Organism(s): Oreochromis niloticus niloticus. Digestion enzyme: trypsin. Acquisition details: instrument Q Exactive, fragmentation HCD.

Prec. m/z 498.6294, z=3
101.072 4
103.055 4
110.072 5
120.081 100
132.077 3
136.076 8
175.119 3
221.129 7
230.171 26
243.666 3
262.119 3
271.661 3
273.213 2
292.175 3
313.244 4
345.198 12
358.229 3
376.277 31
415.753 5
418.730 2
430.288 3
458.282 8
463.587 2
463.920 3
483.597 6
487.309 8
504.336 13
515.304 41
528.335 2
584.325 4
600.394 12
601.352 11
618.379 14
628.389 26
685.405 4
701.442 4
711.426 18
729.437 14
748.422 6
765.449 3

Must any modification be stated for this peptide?
Yes. Mods: a TMT 6/10/11-plex tag on the N-terminus and a TMT 6/10/11-plex tag on K9.

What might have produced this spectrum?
{"(+229.16)-DLGLTFNQK(+229.16)": "99%"}

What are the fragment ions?
mz,ion
376.277,y(1)
504.336,y(2)
618.379,y(3)
765.449,y(4)
345.198,b(1)
458.282,b(2)
515.304,b(3)
628.389,b(4)
729.437,b(5)
601.352,y(3)-17
748.422,y(4)-17
711.426,b(5)-18
430.288,a(2)
487.309,a(3)
600.394,a(4)
701.442,a(5)
262.119,int(FN)
101.072,imm Q
120.081,imm F
230.171,tag ion

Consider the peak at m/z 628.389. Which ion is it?
The identity of the m/z 628.389 peak is b(4): the first 4 residues (DLGL), charge 1+.

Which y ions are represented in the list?
y1, y2, y3 and y4.

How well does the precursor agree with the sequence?
From the calculated m/z, 498.6291, an error of +0.6 ppm follows.